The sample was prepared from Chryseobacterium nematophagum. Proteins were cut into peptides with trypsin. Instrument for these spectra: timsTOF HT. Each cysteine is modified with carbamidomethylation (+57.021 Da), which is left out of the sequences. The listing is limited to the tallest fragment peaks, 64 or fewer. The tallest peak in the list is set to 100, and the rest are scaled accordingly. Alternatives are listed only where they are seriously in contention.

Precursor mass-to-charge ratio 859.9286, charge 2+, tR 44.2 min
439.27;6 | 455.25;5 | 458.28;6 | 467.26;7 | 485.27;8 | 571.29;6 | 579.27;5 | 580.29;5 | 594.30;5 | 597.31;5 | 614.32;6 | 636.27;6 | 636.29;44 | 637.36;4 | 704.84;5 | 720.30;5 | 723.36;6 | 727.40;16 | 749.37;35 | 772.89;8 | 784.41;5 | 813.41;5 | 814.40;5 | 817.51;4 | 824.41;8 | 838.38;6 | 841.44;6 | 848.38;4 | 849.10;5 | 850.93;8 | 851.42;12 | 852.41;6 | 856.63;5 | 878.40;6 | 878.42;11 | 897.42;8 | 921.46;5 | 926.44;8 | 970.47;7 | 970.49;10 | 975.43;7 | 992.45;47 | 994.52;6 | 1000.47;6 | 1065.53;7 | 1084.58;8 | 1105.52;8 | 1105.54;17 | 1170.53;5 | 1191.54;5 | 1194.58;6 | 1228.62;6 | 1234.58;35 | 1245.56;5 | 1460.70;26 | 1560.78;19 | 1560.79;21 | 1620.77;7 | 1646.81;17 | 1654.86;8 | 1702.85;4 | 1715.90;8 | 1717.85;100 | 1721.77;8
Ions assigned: 579.27 = y5; 636.29 = y6 +G; 749.37 = y7 +I; 878.42 = y8 +E; 992.45 = y9 +N; 1105.54 = y10 +I; 1234.58 = y11 +E; 1560.78 = y15; 824.41 = y16 2+ +S; 485.27 = b6; 614.32 = b7 +E; 727.40 = b8 +I; 841.44 = b9 +N; 970.49 = b10 +E; 975.43 = y9-NH3; 467.26 = b6-H2O; 851.42 = precursor-NH3 2+
Candidate peptides: {"ASVGGLEINEIGGM[+15.9949]MPK": "tentative, 50%", "ASVGGLEINEIGGMM[+15.9949]PK": "tentative, 50%"}
From protein: Aminotransferase class I/II-fold pyridoxal phosphate-dependent enzyme (D1632_11650, A0A3M7L6C9) | Organism: Chryseobacterium nematophagum